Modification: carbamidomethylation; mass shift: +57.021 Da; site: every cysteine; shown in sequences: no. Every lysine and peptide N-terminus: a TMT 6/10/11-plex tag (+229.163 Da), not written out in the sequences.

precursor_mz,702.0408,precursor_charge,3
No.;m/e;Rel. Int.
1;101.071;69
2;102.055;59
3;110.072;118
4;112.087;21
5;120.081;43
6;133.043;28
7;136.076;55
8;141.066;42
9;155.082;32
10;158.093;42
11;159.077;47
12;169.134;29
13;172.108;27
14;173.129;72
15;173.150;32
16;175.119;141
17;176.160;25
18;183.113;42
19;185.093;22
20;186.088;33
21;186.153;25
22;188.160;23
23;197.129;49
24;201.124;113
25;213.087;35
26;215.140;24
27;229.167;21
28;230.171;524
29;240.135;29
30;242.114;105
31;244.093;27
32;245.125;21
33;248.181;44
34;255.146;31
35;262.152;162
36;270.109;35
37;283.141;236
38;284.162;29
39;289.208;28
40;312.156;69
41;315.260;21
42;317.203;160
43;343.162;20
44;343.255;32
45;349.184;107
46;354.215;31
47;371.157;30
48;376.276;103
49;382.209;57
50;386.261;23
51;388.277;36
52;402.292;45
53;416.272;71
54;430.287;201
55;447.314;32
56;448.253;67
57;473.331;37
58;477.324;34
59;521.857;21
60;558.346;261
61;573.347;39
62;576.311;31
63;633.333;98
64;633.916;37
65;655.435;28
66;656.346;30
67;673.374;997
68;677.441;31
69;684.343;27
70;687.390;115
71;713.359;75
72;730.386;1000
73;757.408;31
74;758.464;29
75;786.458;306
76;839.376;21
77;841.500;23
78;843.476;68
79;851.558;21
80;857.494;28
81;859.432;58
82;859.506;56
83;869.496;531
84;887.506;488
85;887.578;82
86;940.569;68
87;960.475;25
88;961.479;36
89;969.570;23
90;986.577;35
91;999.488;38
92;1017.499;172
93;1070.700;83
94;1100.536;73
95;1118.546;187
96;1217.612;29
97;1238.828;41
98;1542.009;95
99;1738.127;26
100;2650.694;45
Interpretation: SIQDLTVTGTEPGQVSSR, very high
Modified residues: only the fixed ones
Chemical formula: C85[13C]4H151N24[15N]O33
Mass error: -0.2 ppm
Explained intensity: 75%
From protein: Mitogen-activated protein kinase kinase kinase 7 (MAP3K7, O43318)
Location: 439-456
Observed mass: 2103.101 Da
Order taken from the database: none
Annotated peaks:
y7 730.386
b4 673.374
b6-H2O 869.496
tag ion 230.171
b6 887.506
b5 786.458
b3 558.346
int. PGQ 283.141
b2 430.287
y11 1118.546
y10 1017.499
y2 262.152
b1 317.203
y1 175.119
int. TV 201.124
y3 349.184
y6 633.333
y7-NH3 713.359
y11-H2O 1100.536
int. TV-CO 173.129
Q immonium 101.071
y4 448.253
E immonium 102.055
y8 859.432
int. PGQV 382.209
a6 859.506
int. LT-H2O 197.129
int. TG 159.077
a2 402.292
int. TG-H2O 141.066
int. TV-H2O 183.113
y1-NH3 158.093
y10-H2O 999.488
b7 986.577
int. GQ 186.088
int. PG 155.082
y5 576.311
b4-NH3 656.346
y12 1217.612
a5 758.464
a1 289.208
int. QD 244.093
y9 960.475
int. LT 215.140
R-NH3 immonium 112.087
y2-NH3 245.125

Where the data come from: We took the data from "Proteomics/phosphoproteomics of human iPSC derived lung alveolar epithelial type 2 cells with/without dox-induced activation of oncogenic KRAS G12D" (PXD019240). Material from Homo sapiens was analysed. The sample: strain: iPSC line with NKX2-1 GFP and SFTPC tdTomato reporters; material: iPSC-derived alveolar epithelial type 2 cells; genotype: doxycycline-inducible KRAS G12D in AAVS1; extract: whole proteome; tmt mix: doxycycline vs vehicle. Protease for the digest: trypsin. MS/MS acquired on Q Exactive HF-X. These are deconvoluted peaks, so an ion of higher charge, the precursor included, can appear at its 1+ m/z.